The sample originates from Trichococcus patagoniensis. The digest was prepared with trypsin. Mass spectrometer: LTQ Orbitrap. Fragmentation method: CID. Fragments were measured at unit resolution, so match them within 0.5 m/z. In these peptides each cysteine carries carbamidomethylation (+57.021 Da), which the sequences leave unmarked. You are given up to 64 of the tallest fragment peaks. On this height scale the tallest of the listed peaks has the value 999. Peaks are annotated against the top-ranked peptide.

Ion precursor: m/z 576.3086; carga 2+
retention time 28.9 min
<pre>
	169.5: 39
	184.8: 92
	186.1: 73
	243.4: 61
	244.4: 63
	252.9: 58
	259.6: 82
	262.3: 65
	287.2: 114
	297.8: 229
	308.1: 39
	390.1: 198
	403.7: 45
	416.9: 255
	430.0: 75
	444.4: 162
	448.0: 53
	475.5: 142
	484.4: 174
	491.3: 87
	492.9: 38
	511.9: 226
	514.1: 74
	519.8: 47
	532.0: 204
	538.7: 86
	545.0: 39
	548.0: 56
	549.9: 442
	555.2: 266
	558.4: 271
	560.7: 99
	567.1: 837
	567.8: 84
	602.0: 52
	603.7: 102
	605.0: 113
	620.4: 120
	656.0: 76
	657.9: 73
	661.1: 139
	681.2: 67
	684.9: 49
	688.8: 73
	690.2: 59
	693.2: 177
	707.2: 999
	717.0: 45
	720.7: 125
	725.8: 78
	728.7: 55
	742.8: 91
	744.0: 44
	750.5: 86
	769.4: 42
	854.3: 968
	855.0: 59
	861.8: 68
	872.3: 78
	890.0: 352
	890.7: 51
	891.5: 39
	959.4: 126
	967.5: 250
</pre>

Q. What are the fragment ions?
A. 184.8 -> b2; 390.1 -> y3; 484.4 -> y8++; 491.3 -> y4; 514.1 -> b5-H2O; 567.1 -> precursor-H2O++; 620.4 -> y5; 661.1 -> b6; 690.2 -> y6-NH3; 707.2 -> y6; 854.3 -> y7; 872.3 -> b8-H2O; 890.0 -> b8; 959.4 -> b9-H2O; 967.5 -> y8

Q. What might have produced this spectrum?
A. ALLFSETQSR, confident, 99%

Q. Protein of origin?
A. Phosphoribosylformylglycinamidine synthase subunit PurL (purL, A0A2T5IIH5), residues 668 to 677.

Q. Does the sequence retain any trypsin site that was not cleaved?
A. There are none.

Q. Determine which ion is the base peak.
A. m/z 707.2 is due to y6, that is, the last 6 residues (SETQSR), charge 1+.